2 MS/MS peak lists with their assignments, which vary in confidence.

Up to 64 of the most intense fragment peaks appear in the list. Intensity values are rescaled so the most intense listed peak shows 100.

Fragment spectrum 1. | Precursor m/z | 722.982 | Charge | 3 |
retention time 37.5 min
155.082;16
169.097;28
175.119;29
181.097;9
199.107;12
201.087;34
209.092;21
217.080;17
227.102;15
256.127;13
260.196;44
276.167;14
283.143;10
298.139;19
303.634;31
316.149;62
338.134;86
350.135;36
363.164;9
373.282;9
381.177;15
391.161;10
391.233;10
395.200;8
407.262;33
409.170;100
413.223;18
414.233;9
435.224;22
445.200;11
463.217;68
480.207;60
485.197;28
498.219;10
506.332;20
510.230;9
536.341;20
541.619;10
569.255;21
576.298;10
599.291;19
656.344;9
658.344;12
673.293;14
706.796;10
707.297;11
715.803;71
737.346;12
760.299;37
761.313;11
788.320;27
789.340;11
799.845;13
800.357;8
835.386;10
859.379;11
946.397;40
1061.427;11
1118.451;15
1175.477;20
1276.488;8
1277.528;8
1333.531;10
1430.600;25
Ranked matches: unassigned

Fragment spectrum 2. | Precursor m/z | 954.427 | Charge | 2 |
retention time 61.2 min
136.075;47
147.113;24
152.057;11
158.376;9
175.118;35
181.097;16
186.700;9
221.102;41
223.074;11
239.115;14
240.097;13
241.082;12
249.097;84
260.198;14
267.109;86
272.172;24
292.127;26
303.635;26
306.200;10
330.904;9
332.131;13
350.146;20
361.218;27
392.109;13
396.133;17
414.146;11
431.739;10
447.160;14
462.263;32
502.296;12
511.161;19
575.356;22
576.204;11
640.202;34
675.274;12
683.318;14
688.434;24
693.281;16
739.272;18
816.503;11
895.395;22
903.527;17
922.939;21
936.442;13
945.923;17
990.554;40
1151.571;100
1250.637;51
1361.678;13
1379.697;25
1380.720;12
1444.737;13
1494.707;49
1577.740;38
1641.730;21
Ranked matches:
* EHM(+15.99)DEVC(+57.02)SSQ(+0.98)LLTSVR (0.40)
Annotated peaks: y1 175.118; y3 361.218; y4 462.263; y5 575.356; y6 688.434; y10 1151.571; y11 1250.637; y12 1379.697; y13 1494.707; y14 1641.730; b2 267.109; b3 414.146; y12-H2O 1361.678; y14-CH4SO 1577.740; b2-H2O 249.097; b3-CH4SO 350.146; b3-H2O 396.133; b4-H2O 511.161; b5-H2O 640.202; b6-CH4SO 693.281; b6-H2O 739.272; a2 239.115; prec-NH3^2 945.923; M(+15.99)DE internal 392.109

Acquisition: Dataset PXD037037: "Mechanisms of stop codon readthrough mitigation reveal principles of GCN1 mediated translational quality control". Species listed for the study: Caenorhabditis elegans and Homo sapiens. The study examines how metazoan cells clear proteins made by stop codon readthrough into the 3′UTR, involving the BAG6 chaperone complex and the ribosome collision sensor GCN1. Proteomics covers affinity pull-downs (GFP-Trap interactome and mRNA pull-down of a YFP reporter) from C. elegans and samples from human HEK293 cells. The digestion used trypsin. Instrument = Q Exactive HF; fragmentation = HCD.